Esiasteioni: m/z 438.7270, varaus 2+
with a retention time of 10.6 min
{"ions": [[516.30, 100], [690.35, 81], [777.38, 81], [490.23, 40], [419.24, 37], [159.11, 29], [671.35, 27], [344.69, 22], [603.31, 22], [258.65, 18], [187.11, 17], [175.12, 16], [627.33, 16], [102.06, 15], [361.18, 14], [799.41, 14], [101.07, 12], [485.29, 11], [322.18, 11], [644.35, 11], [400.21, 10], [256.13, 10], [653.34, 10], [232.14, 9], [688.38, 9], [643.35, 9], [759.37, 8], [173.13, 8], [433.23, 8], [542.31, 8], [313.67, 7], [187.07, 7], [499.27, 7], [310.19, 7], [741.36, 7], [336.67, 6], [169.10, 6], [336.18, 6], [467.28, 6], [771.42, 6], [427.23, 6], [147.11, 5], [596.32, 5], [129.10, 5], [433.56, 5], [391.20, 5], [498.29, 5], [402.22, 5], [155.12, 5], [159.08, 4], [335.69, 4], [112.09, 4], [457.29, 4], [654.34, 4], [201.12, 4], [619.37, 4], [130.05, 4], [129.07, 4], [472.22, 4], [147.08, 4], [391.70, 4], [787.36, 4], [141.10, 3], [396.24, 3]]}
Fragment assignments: 175.12 -> y1, 232.14 -> y2, 361.18 -> y3, 490.23 -> y4, 603.31 -> y5, 690.35 -> y6, 777.38 -> y7, 187.11 -> b2, 472.22 -> y4-H2O, 336.67 -> y6-H2O^2, 759.37 -> y7-H2O, 169.10 -> b2-H2O, 256.13 -> b3-H2O, 159.11 -> a2, 159.08 -> internal-EG-CO, 173.13 -> internal-SL-CO, 187.07 -> internal-EG, 201.12 -> internal-SL, 102.06 -> immonium E, 112.09 -> immonium R-NH3
Best candidate: VSSLEEGR, confident, 99%
Intensity explained: 45%
Backbone bonds with an ion: 7 of 7
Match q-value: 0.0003

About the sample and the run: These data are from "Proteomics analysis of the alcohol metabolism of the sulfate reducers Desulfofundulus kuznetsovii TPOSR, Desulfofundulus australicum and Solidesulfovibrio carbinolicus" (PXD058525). Label-free proteomics of sulfate-reducing bacteria grown on different alcohols as electron donors, with lactate as a non-alcohol control, to identify the alcohol dehydrogenases and aldehyde oxidoreductases used. Desulfofundulus kuznetsovii TPOSR was grown on methanol, ethanol, propanediols, butanol, pentanol and heptanol, with and without cobalt and vitamin B12. Desulfofundulus australicum and Solidesulfovibrio carbinolicus were grown on methanol, ethanol and lactate, in biological triplicates. Experimental condition: material: cells; genotype: wild type; treatment: electron donor: methanol; dose: 20 mM; medium: sulfate basal medium with cobalt and vitamin B12; time: mid-exponential phase. Enzymatic digestion was performed using trypsin. Acquired on Orbitrap Exploris 480 with HCD.